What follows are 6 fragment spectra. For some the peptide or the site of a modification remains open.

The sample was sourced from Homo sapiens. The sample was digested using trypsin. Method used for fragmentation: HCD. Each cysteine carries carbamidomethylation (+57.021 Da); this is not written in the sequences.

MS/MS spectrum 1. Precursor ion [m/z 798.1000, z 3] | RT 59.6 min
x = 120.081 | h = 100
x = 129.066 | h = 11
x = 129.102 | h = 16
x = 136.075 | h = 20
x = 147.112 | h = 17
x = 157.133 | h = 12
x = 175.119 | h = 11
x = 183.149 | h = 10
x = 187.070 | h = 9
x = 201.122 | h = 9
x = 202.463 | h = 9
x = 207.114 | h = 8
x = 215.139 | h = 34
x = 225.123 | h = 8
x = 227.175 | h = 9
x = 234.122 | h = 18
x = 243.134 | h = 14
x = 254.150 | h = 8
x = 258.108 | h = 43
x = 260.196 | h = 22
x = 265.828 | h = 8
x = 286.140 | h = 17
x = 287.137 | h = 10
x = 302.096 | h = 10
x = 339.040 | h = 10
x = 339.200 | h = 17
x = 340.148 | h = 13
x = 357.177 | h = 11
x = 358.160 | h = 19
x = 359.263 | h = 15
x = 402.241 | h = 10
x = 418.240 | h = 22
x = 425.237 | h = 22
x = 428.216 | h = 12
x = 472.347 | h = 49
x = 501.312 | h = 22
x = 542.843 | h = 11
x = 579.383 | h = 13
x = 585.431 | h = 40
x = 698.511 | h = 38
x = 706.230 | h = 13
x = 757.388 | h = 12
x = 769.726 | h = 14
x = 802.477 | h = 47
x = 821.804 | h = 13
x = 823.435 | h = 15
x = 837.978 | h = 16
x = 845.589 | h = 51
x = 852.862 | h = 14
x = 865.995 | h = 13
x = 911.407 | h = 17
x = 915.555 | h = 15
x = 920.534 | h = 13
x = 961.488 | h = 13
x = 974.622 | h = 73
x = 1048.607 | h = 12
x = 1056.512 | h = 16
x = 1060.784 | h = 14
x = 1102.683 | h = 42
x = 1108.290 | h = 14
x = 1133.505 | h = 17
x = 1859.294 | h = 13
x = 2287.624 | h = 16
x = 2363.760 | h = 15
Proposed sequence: ELDINTDGAVNFQEFLILVIK selected as M+1, 90%
Theoretical neutral mass: 2390.2733 Da
Fragment matches: 147.112 = y1 +K | 260.196 = y2 +I | 359.263 = y3 +V | 472.347 = y4 +L | 585.431 = y5 +I | 698.511 = y6 +L | 845.589 = y7 +F | 974.622 = y8 +E | 1102.683 = y9 +Q | 243.134 = b2 +EL | 358.160 = b3 +D | 129.102 = y1-H2O | 542.843 = y9-H2O 2+ | 225.123 = b2-H2O | 340.148 = b3-H2O | 911.407 = b9-H2O | 215.139 = a2 | 129.066 = internal-GA | 227.175 = internal-LI | 258.108 = internal-QE | 120.081 = immonium F

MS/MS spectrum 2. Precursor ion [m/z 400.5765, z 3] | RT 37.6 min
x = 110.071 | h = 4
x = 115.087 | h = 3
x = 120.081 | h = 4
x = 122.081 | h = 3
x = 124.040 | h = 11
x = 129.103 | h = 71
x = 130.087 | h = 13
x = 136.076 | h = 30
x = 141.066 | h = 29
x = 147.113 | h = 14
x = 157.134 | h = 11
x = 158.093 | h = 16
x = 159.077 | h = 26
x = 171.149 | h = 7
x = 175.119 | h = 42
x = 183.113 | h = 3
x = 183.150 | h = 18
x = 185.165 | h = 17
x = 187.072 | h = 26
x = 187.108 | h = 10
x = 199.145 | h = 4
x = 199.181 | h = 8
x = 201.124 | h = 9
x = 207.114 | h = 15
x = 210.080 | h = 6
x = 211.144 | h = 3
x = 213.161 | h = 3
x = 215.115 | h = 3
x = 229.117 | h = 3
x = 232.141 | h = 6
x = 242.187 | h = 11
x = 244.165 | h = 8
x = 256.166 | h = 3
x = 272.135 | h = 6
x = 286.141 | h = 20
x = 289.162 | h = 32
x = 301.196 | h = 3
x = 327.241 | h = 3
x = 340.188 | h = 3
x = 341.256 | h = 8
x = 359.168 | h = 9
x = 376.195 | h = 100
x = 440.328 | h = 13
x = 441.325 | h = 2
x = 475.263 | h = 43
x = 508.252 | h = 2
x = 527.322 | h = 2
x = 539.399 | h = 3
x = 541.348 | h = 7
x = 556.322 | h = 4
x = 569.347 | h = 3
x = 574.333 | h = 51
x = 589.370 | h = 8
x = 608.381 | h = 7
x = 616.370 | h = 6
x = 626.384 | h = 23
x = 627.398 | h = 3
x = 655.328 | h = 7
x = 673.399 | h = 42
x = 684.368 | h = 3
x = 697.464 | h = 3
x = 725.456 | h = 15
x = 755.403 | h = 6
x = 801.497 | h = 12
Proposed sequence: KVEK[+42.0106]VVVSNR, 60% / [+42.0106]-KVEKVVVSNR, 35%
Fragment matches, taking the likeliest candidate: 175.119 = y1 +R | 289.162 = y2 +N | 376.195 = y3 +S | 475.263 = y4 +V | 574.333 = y5 +V | 673.399 = y6 +V | 527.322 = b4 | 626.384 = b5 +V | 725.456 = b6 +V | 158.093 = y1-NH3 | 272.135 = y2-NH3 | 359.168 = y3-NH3 | 556.322 = y5-H2O | 211.144 = b2-NH3 | 340.188 = b3-NH3 | 608.381 = b5-H2O | 697.464 = a6 | 171.149 = internal-VV-CO | 187.108 = internal-VS | 199.145 = internal-VV | 201.124 = internal-VE-CO | 229.117 = internal-VE

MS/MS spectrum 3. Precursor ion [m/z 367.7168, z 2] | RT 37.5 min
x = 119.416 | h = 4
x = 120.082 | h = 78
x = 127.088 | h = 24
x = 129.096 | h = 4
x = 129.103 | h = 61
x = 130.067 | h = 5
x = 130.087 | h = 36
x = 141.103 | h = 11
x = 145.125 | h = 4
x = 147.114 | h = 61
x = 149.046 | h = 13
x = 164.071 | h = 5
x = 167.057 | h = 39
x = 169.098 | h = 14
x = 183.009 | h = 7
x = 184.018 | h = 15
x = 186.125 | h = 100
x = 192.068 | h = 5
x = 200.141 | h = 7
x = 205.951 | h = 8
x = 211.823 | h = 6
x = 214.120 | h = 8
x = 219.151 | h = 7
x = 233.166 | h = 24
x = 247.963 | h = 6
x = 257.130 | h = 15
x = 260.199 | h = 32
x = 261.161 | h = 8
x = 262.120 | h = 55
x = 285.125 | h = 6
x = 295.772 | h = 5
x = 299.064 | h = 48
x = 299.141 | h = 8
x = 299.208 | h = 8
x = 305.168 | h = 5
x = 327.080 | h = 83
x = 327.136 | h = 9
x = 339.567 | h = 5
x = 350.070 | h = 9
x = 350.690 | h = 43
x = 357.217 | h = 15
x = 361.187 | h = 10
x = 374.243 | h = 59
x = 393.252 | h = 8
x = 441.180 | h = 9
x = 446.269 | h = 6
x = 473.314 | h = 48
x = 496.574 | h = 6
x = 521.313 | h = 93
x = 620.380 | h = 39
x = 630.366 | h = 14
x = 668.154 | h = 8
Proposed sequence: NVFNIK, 98%
Theoretical neutral mass: 733.4123 Da
Fragment matches: 147.114 = y1 +K | 260.199 = y2 +I | 374.243 = y3 +N | 521.313 = y4 +F | 261.161 = y4 2+ | 620.380 = y5 +V | 214.120 = b2 +NV | 361.187 = b3 +F | 129.103 = y1-H2O | 130.087 = y1-NH3 | 357.217 = y3-NH3 | 186.125 = a2 | 262.120 = internal-FN | 120.082 = immonium F

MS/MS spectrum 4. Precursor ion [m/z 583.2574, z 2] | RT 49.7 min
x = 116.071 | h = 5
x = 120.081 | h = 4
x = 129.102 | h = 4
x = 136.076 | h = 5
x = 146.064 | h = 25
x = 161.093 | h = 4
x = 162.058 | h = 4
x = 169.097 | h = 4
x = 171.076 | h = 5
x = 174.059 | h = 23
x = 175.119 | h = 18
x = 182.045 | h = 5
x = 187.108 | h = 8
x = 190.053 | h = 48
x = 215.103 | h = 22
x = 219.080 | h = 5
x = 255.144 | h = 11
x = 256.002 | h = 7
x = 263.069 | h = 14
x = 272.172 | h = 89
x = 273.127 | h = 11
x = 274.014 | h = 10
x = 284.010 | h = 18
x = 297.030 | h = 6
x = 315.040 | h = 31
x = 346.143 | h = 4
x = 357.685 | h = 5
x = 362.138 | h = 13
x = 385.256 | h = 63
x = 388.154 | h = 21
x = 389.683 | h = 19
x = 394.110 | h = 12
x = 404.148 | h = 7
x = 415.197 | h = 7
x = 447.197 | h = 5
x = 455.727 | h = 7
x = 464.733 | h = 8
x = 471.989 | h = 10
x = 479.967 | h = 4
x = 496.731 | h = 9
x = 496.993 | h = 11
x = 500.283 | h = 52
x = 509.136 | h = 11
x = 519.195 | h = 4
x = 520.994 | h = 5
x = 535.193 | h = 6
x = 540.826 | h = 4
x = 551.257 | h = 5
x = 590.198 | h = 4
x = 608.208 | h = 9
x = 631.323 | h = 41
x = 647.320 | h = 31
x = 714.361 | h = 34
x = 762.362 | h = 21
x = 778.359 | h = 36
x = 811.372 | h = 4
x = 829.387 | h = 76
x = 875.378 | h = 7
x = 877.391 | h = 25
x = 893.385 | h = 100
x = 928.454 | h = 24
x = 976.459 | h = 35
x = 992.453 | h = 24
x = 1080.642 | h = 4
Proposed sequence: [+42.0106]-MVDM[+15.9949]MDLPR, 55% / [+42.0106]-MVDMM[+15.9949]DLPR, 40%
Fragment matches, taking the likeliest candidate: 175.119 = y1 +R | 272.172 = y2 +P | 385.256 = y3 +L | 500.283 = y4 +D | 631.323 = y5 +M | 778.359 = y6 +M[+15.9949] | 389.683 = y6 2+ | 893.385 = y7 +D | 447.197 = y7 2+ | 992.453 = y8 +V | 496.731 = y8 2+ | 174.059 = b1 +[+42.0106]-M | 273.127 = b2 +V | 388.154 = b3 +D | 535.193 = b4 +M[+15.9949] | 255.144 = y2-NH3 | 714.361 = y6-CH4SO | 357.685 = y6-CH4SO 2+ | 829.387 = y7-CH4SO | 875.378 = y7-H2O | 415.197 = y7-CH4SO 2+ | 928.454 = y8-CH4SO | 464.733 = y8-CH4SO 2+ | 146.064 = a1 | 551.257 = prec-CH4SO 2+ | 187.108 = internal-VD-CO | 215.103 = internal-VD | 263.069 = internal-DM[+15.9949] | 362.138 = internal-VDM[+15.9949] | 394.110 = internal-DM[+15.9949]M | 509.136 = internal-DM[+15.9949]MD

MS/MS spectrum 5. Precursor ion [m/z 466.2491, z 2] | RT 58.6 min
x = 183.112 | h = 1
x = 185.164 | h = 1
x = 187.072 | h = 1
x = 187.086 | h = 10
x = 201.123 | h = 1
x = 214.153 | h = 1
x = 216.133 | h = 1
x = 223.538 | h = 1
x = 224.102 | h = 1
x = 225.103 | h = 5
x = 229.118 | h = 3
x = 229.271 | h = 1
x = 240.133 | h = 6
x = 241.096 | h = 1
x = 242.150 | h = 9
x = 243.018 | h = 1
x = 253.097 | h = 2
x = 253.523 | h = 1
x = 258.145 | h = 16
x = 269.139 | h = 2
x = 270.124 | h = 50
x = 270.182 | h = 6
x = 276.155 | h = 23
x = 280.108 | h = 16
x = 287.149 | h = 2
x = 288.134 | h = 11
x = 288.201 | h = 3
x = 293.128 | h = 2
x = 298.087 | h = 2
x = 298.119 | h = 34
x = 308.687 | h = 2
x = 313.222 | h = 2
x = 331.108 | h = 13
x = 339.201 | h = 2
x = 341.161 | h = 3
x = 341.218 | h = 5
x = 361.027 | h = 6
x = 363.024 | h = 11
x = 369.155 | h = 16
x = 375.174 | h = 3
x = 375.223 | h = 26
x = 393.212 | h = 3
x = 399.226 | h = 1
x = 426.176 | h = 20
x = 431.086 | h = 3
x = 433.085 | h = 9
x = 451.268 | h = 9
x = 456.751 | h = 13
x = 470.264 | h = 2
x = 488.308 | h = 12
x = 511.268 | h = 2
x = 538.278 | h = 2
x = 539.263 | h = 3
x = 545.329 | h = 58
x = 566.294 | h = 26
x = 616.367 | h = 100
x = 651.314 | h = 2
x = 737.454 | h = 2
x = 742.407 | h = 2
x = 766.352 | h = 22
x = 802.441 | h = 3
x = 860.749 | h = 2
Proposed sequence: Q[+0.9840]WAGLVEK, 99%
Theoretical neutral mass: 930.4811 Da
Fragment matches: 276.155 = y2 +EK | 375.223 = y3 +V | 488.308 = y4 +L | 545.329 = y5 +G | 616.367 = y6 +A | 308.687 = y6 2+ | 802.441 = y7 +W | 258.145 = y2-H2O | 393.212 = y7-NH3 2+ | 298.119 = b2-H2O | 369.155 = b3-H2O | 426.176 = b4-H2O | 539.263 = b5-H2O | 288.134 = a2 | 201.123 = internal-VE-CO | 229.118 = internal-VE | 242.150 = internal-AGL | 270.182 = internal-GLV | 341.218 = internal-AGLV | 399.226 = internal-GLVE

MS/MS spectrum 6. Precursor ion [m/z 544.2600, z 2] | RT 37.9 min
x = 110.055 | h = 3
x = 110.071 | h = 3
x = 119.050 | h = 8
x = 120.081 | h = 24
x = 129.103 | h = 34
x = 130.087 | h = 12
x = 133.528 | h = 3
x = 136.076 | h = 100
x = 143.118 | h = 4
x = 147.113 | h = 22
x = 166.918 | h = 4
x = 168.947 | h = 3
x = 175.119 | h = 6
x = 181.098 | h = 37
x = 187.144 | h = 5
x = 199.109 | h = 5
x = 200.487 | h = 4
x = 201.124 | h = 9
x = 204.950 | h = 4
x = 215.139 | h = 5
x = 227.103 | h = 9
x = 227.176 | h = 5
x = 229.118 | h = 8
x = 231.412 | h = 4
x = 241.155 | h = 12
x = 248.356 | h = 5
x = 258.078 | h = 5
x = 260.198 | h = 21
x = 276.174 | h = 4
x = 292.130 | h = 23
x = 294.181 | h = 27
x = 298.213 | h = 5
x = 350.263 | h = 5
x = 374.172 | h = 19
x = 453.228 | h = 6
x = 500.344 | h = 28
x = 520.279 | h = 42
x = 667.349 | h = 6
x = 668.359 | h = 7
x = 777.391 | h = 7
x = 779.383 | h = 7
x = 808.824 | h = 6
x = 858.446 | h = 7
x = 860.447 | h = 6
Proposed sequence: YQQFPEFK selected as M+1, 35% / YQQ[+0.9840]FPEFK, 30% / YQ[+0.9840]QFPEFK, 20%
Fragment matches, taking the likeliest candidate: 147.113 = y1 +K | 294.181 = y2 +F | 520.279 = y4 +PE | 667.349 = y5 +F | 292.130 = b2 +YQ | 129.103 = y1-H2O | 130.087 = y1-NH3 | 777.391 = y6-H2O | 453.228 = y7-H2O 2+ | 199.109 = internal-PE-CO | 227.103 = internal-PE | 374.172 = internal-FPE | 120.081 = immonium F | 136.076 = immonium Y